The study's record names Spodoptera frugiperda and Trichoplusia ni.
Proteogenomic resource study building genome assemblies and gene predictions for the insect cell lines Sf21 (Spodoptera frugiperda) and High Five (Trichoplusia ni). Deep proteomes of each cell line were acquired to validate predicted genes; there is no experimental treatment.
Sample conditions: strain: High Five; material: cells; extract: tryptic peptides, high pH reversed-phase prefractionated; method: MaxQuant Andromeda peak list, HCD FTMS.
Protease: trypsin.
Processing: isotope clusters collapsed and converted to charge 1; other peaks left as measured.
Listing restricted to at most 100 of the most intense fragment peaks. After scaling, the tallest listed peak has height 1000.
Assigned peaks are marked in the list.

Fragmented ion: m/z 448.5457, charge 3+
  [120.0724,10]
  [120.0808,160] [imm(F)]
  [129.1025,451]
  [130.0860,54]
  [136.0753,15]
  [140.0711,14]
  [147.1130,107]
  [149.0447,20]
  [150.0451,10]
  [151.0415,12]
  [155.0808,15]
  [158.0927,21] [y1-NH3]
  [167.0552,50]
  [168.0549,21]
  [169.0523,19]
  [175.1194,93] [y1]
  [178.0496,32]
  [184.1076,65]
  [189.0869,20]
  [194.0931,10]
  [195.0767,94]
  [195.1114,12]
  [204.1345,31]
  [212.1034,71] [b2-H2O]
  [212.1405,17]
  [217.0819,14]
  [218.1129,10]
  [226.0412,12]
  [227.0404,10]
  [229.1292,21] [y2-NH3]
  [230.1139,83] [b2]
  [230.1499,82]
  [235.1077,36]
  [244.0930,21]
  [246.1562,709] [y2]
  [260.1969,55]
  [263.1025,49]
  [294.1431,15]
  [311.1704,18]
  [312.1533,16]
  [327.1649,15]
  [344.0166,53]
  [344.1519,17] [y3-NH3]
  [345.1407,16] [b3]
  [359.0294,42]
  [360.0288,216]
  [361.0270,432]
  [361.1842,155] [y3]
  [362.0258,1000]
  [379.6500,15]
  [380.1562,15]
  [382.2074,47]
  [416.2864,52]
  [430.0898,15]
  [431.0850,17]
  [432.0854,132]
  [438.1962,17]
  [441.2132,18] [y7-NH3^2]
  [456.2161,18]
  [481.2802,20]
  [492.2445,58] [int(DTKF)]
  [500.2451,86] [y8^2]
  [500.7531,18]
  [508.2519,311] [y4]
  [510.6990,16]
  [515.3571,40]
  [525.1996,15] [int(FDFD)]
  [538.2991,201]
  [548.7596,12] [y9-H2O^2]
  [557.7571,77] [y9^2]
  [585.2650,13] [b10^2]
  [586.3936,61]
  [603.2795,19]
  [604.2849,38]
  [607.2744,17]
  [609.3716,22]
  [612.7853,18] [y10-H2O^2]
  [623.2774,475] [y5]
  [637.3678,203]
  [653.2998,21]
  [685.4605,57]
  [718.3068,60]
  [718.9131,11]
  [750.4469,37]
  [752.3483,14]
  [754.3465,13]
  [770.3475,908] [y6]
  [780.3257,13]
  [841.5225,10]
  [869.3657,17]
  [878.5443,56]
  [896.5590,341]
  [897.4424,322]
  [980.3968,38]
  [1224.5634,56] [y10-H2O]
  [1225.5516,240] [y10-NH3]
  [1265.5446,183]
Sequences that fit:
  TQDTKFDFDAR	99%
Modified residues: none; Elemental formula: C58H86N16O21; Theoretical neutral mass: 1342.6153 Da; Precursor error: -0.1 ppm; Backbone bonds with an ion: 8 of 10; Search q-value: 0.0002; Order not shown by the fragments: T1-Q2, T4-K5